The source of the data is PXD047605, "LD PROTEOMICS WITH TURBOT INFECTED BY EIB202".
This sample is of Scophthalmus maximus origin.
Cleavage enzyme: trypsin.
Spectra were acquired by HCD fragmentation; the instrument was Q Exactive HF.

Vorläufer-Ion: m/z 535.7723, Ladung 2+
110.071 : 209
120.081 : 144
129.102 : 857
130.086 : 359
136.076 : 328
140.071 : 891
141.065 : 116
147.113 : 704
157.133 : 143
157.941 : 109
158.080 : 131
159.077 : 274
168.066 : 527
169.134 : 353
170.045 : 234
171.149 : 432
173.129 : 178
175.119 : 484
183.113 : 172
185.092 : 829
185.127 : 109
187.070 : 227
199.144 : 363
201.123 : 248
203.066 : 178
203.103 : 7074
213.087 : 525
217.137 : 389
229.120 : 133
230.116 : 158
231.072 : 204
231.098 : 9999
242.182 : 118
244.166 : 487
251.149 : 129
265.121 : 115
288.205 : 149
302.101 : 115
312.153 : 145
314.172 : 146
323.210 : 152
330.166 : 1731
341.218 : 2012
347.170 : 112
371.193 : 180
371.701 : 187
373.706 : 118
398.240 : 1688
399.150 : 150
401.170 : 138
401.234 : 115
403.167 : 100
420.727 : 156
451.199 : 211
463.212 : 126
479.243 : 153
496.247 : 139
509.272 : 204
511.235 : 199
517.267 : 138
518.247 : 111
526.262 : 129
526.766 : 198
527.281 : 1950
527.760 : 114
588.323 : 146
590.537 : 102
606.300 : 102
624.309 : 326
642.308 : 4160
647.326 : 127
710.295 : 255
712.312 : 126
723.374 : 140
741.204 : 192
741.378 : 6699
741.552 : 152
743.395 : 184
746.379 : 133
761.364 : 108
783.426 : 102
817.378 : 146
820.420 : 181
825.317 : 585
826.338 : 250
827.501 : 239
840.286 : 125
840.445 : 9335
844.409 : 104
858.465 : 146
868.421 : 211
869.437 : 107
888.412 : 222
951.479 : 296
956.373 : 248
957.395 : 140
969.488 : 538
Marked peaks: 231.098 is b2, 840.445 is y8, 203.103 is a2, 741.378 is y7, 642.308 is y6, 341.218 is y3, 527.281 is y5, 330.166 is b3, 398.240 is y4, 129.102 is y1-H2O, 147.113 is y1, 969.488 is y9, 213.087 is b2-H2O, 244.166 is y2, 171.149 is int VV-CO, 199.144 is int VV, 130.086 is y1-NH3, 951.479 is y9-H2O, 159.077 is int EG-CO, 201.123 is int EV-CO, 187.070 is int EG, 509.272 is y5-H2O, 526.766 is p-H2O++, 371.193 is y7++, 420.727 is y8++, 323.210 is y3-H2O, 399.150 is int DEGP, 314.172 is int VVD, 312.153 is b3-H2O, 723.374 is y7-H2O, 229.120 is int EV, 712.312 is b7-H2O
Proposed peptide: TEVVDEGPPK
How sure: very strong
Formula: C46H75N11O18
Calculated monoisotopic mass: 1069.5292 Da
Explained intensity: 80%
Bonds covered: 9 of 9
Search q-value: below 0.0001
Order not fixed by the main ion series: none